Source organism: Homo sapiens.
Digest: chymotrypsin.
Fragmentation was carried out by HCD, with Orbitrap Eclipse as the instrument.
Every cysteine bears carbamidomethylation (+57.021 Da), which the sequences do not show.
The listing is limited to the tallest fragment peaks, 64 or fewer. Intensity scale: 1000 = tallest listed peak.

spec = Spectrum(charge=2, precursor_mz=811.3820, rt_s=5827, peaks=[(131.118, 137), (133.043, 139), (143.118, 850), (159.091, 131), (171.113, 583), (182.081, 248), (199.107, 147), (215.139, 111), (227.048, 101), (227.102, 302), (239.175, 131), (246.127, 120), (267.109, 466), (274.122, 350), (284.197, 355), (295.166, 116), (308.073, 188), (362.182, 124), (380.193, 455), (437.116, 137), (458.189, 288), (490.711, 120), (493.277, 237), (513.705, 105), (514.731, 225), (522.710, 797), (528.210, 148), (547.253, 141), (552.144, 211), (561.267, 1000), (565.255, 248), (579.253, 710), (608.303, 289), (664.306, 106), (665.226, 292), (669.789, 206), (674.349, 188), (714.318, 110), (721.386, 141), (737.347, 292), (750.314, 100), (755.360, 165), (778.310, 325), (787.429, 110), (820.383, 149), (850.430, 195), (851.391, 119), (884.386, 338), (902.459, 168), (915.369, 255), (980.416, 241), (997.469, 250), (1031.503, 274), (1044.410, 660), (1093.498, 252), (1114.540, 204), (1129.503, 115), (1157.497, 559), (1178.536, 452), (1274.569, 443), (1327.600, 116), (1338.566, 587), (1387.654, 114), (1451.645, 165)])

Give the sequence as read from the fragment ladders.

For precursor m/z 811.3820 and charge 2+: neutral mass 1620.749 Da.

y series, reading in from the C-terminus, initial value water plus a proton (19.018):
y1 182.081: +163.063 = Y
y2 295.166: +113.085 = L/I
y4 561.267: +266.101 = perhaps E + H (order unknown)
y5 674.349: +113.082 = L/I
y6 787.429: +113.080 = L/I
y7 902.459: +115.030 = D
y8 1031.503: +129.044 = E
y9 1178.536: +147.033 = M(+15.99)
y10 1338.566: +160.030 = C(+57.02)
y11 1451.645: +113.079 = L/I
End of the y ladder to MH+: 170.11 = perhaps A + V, or G + L/I (order unknown)

Stepping through the b ions from the N-terminus, beginning from a proton (1.007):
b2 171.113: +170.106 = perhaps A + V, or G + L/I (order unknown)
b3 284.197: +113.084 = L/I
b? 1327.600: +1043.403 = residues not identified by this step
From the last b ion to the whole peptide (MH+, less water): 276.15 = perhaps L/I + Y (order unknown)

Result: [170.106 Da]LCM[Oxidation]EDLL[266.101 Da]LY, incomplete where a mass is shown. Read L as L or I.

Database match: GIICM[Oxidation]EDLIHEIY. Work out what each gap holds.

170.106 Da is GI, whose residues add up to 170.106.
266.101 Da is HE, whose residues add up to 266.102.
Total: 1620.753 Da calculated, 1620.749 Da from the precursor.

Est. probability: 99%
Fragment matches:
mz,ion
133.043,imm(C(cam))
143.118,a2
171.113,b2
182.081,y1
284.197,b3
295.166,y2
362.182,internal IHE-H2O
380.193,internal IHE
437.116,internal CM[Oxidation]E
493.277,internal LIHE
552.144,internal CM[Oxidation]ED
561.267,y4
664.306,b11++
669.789,y10++
674.349,y5
787.429,y6
902.459,y7
1031.503,y8
1114.540,y9-CH4SO
1178.536,y9
1274.569,y10-CH4SO
1327.600,b11
1338.566,y10
1387.654,y11-CH4SO
1451.645,y11